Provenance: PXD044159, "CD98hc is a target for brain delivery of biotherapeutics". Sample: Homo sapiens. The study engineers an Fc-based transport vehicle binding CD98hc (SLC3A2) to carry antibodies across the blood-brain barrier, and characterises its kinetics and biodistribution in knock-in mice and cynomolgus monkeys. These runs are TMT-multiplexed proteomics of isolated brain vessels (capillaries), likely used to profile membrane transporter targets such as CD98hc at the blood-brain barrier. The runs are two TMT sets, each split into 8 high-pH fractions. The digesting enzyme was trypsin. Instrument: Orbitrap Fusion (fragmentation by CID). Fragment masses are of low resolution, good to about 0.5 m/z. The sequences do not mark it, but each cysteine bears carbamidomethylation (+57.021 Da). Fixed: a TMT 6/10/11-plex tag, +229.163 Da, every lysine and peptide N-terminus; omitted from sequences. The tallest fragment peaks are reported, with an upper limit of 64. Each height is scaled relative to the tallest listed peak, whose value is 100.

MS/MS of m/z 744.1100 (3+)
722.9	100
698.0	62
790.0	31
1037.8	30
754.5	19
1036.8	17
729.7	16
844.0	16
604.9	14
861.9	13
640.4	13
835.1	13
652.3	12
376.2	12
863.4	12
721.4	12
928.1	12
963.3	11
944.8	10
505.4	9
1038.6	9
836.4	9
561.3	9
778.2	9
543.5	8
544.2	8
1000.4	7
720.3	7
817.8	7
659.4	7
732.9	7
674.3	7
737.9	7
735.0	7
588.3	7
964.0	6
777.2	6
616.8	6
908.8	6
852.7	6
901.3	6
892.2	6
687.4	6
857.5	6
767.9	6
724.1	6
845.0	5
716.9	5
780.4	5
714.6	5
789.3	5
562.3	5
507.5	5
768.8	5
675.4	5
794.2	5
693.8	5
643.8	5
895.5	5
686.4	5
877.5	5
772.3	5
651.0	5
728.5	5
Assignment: RPVVLFGPIADIAM(ox)EK, confident
PTMs: oxidation on M14
Matched intensity: 29%
From protein: Tight junction protein 2 (TJP2, Q9UDY2)
Location: 731-746
Protein's organism: Homo sapiens
Precursor neutral mass: 2229.308 Da
Order taken from the database: R1-G7, P8-I9
Annotated peaks:
mz,ion
376.2,y1
505.4,y2
604.9,b9++
616.8,y9++
640.4,b10++
652.3,y3
698.0,b11++
754.5,b12++
790.0,b13++
863.4,b14++
928.1,b15++